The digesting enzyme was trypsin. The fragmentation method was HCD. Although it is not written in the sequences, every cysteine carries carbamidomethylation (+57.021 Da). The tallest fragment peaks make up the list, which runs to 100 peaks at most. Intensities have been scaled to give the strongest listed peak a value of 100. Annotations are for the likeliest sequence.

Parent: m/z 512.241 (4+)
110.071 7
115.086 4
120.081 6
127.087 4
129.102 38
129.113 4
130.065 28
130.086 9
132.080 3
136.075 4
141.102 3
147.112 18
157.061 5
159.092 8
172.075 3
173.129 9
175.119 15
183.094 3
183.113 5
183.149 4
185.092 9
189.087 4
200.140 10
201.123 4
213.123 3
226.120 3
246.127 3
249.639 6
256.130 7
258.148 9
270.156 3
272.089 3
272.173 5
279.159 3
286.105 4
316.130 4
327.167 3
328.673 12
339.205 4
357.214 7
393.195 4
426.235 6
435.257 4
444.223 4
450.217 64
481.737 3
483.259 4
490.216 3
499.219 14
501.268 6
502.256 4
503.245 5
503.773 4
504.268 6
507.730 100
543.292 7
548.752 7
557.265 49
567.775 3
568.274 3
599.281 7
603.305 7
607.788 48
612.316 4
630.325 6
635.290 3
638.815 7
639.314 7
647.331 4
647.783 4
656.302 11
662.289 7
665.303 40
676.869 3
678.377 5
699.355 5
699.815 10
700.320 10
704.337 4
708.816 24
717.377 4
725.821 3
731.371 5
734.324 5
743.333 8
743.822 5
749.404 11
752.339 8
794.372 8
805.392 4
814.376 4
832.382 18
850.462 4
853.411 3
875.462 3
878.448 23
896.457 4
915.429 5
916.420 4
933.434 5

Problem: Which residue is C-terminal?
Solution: That is arginine (R).

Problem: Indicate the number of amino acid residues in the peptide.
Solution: 17 residues long.

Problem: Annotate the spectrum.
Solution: y1 +R at 175.119, y3^3 +GR at 130.086, y5^2 +HM at 328.673, y6^2 +E at 393.195, y7^2 +N at 450.217, y8^2 +D at 507.730, y9^2 +V at 557.265, y10^2 +T at 607.788, y11^2 +D at 665.303, y12^2 +S at 708.816, y13^2 +S at 752.339, b3 +KVE at 357.214, b4 +W at 543.292, b5 +S at 630.325, b7 +SD at 832.382, b8 +T at 933.434, y4-H2O at 501.268, y4-NH3 at 502.256, y5-NH3 at 639.314, y8-NH3^2 at 499.219, y9-NH3^2 at 548.752, y10-NH3^2 at 599.281, y11-H2O^2 at 656.302, y12-H2O^2 at 699.815, y13-H2O^2 at 743.333, y13-NH3^2 at 743.822, b3-H2O at 339.205, b5-H2O at 612.316, b7-H2O at 814.376, b8-H2O at 915.429, internal TV-CO at 173.129, internal TV-H2O at 183.113, internal TV at 201.123, internal EW at 316.130, Imm-H at 110.071, Imm-R at 129.113, Imm-W at 159.092, y12-H2O^2+i at 700.320

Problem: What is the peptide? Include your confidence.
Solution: KVEWSSDTVDNEHMGRR - 0.99

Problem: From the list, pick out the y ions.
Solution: y1, y3, y5, y6, y7, y8, y9, y10, y11, y12 and y13.

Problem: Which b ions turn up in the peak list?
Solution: b3, b4, b5, b7 and b8.

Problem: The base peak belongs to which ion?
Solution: The peak at m/z 507.730 is y8^2: the last 8 residues (DNEHMGRR), charge 2+.